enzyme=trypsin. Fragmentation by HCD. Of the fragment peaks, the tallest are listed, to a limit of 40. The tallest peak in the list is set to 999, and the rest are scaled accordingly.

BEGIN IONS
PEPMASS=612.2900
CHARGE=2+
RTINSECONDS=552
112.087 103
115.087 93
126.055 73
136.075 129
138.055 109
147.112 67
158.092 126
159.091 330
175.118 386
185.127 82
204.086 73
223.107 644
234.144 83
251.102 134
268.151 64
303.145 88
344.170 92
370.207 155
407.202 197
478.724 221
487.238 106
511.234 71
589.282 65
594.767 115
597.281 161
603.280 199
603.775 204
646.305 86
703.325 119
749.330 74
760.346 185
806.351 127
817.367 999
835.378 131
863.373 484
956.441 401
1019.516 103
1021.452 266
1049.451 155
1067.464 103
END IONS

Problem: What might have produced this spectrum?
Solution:
* SYRGGGGGGGGWR: 0.90

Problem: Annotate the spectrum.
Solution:
immonium R-NH3 112.087
immonium Y 136.075
y1-NH3 158.092
immonium W 159.091
y1 175.118
a2 223.107
b2 251.102
y2-NH3 344.170
b3 407.202
y11-NH3 2+ 478.724
y11 2+ 487.238
y6 589.282
precursor-H2O 2+ 603.280
precursor-NH3 2+ 603.775
y7 646.305
y8 703.325
b9 749.330
y9 760.346
b10 806.351
y10 817.367
a11 835.378
b11 863.373
y11-NH3 956.441
a12 1021.452
b12 1049.451

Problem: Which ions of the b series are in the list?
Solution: b2, b3, b9, b10, b11 and b12.

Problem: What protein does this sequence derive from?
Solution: Transformer-2 protein homolog beta (TRA2B, P62995), residues 239 to 251.

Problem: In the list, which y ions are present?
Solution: y1, y6, y7, y8, y9, y10 and y11.

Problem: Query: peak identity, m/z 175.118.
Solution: The peak at m/z 175.118 belongs to y1, i.e. the last residue (R), charge 1+.